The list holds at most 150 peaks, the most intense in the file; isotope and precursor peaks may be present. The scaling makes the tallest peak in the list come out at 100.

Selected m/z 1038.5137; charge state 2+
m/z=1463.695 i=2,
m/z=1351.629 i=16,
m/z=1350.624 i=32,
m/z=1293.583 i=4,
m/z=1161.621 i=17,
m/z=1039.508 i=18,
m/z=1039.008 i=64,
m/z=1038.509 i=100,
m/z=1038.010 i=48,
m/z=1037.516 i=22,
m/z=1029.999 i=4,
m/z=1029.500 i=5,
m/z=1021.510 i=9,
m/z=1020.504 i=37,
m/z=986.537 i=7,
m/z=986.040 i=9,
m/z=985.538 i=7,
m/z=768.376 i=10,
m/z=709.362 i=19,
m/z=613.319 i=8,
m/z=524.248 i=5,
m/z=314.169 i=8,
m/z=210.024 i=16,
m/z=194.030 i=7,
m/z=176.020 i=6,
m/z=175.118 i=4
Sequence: LAELDALGGTDPVDGKGYER
Posterior probability: 90%
Modified residues: none
Formula: C89H142N24O33
Calculated monoisotopic mass: 2075.0171 Da
Precursor mass error: -2.1 ppm
Explained intensity: 71%
Bonds covered: 8 of 19
Taxon: Pseudomonas putida
Measured neutral mass: 2075.013 Da
Order taken from the database: L1-E3, L4-A6, G9-D11, P12-D14, G15-K16, G17-E19
Fragment ions: [(175.118, "y1"), (314.169, "b3"), (524.248, "y4"), (613.319, "b6"), (709.362, "y6"), (768.376, "b16-NH3++"), (1020.504, "y9"), (1021.510, "y9 M+1"), (1029.500, "p-H2O++"), (1029.999, "p-H2O++ M+1"), (1038.509, "p++"), (1039.008, "p++ M+1"), (1039.508, "p++ M+2"), (1293.583, "y12"), (1350.624, "y13"), (1351.629, "y13 M+1"), (1463.695, "y14")]

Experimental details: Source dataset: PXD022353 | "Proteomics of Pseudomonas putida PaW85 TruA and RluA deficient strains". Species: Pseudomonas putida KT2440. Experimental condition: strain: PaW85 (KT2440 isogenic); material: whole cells; genotype: wild type; medium: M9 glucose + casamino acids; time: mid-log phase. Proteins were subjected to digestion with trypsin. The measurements were made on LTQ Orbitrap XL.